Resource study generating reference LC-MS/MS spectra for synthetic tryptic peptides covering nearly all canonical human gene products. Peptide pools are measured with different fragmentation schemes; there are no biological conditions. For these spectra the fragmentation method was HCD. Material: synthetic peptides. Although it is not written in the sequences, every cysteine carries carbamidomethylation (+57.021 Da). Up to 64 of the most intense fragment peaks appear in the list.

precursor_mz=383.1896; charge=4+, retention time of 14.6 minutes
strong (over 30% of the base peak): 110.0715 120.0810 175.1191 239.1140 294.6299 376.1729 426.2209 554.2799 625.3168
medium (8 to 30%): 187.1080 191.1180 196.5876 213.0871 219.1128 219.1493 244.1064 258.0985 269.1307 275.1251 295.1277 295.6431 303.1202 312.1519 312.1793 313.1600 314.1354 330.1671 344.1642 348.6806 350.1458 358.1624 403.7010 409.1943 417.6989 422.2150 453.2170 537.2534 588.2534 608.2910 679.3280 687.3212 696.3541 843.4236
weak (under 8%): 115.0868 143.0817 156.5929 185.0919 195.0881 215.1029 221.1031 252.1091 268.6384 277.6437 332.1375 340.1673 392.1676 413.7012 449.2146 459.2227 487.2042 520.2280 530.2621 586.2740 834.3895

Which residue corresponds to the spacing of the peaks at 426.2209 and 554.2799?
The match is glutamine (Q): gap 128.0590, residue mass 128.0586.

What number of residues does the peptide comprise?
The peptide has 13 residues.

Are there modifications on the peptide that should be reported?
No modification to report.

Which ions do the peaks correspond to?
110.0715  imm(H)
115.0868  int AA-CO
120.0810  imm(F)
143.0817  int AA
156.5929  y2^2+
175.1191  y1
185.0919  int PD-CO
187.1080  int DV-CO
191.1180  int FA-CO
213.0871  int PD
215.1029  int DV
219.1128  int FA
221.1031  b2-H2O
239.1140  b2
252.1091  int NH
269.1307  y4-NH3^2+
275.1251  int HH
277.6437  y4^2+
294.6299  b5^2+
312.1793  y2
313.1600  y5^2+
340.1673  y6-NH3^2+
344.1642  b6^2+
348.6806  y6^2+
350.1458  int HPD
358.1624  b3-H2O
376.1729  b3
409.1943  y3-NH3
413.7012  y7-NH3^2+
417.6989  b7^2+
422.2150  y7^2+
426.2209  y3
449.2146  int HPDV
453.2170  b8^2+
459.2227  int PDVF
487.2042  int HHPD
530.2621  int PDVFA
537.2534  y4-NH3
554.2799  y4
588.2534  b5
608.2910  y5-NH3
625.3168  y5
679.3280  y6-NH3
687.3212  b6
696.3541  y6
834.3895  b7
843.4236  y7

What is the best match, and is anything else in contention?
THHPDVFAAQNHR
Probability: 99%
Close rivals: none

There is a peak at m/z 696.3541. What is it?
The ion observed at m/z 696.3541 is y6. It represents the last 6 residues (AAQNHR), charge 1+.

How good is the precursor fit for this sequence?
The computed m/z is 383.1894; the error is therefore +0.6 ppm.